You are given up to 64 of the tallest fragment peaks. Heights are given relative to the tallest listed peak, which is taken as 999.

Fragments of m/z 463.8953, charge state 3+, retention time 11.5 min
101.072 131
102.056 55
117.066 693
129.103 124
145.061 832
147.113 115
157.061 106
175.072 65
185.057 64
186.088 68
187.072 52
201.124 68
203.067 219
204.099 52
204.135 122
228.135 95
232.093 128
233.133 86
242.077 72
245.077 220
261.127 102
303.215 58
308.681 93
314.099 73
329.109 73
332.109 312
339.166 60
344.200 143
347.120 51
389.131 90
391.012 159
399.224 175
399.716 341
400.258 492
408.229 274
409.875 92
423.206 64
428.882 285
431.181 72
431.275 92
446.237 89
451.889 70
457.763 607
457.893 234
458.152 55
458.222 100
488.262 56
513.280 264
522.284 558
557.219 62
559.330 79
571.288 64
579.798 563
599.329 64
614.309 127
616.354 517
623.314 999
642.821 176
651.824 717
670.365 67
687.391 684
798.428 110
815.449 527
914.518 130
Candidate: SGSDEVQAGQQRK
Estimated confidence: 99%
Monoisotopic mass: 1388.6644 Da
Mass error: -0.3 ppm
Matched intensity: 84%
Bonds covered: 12 of 12
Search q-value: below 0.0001
Precursor neutral mass: 1388.664 Da
Interpreted peaks:
mz,ion
623.314,y11++
145.061,b2
651.824,y12++
117.066,a2
687.391,y6
457.763,y8++
579.798,y10++
522.284,y9++
815.449,y7
616.354,y5
399.716,y7-NH3++
332.109,internal SDE
408.229,y7++
513.280,y9-H2O++
457.893,precursor-H2O+++
245.077,internal DE
203.067,internal SD
642.821,y12-H2O++
344.200,y6++
101.072,immonium Q
914.518,y8
232.093,b3
614.309,y11-H2O++
129.103,y1-H2O
147.113,y1
798.428,y7-NH3
458.222,precursor-NH3+++
228.135,internal VQ
308.681,y5++
431.275,y3
389.131,internal GSDE
559.330,y4
329.109,b4-H2O
314.099,internal SDE-H2O
431.181,internal SDEV
186.088,internal GQ
670.365,y6-NH3
175.072,internal SD-CO
185.057,internal SD-H2O
571.288,y10-NH3++
599.329,y5-NH3
557.219,b6-H2O
303.215,y2
458.152,b5-H2O
102.056,immonium E
204.099,a3
347.120,b4

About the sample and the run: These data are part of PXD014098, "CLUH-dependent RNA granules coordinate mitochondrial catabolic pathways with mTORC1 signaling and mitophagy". The sample comes from Mus musculus. Sample conditions: material: primary hepatocytes; genotype: liver-specific Cluh knockout. Cleaved with trypsin. Instrument: Q Exactive, HCD.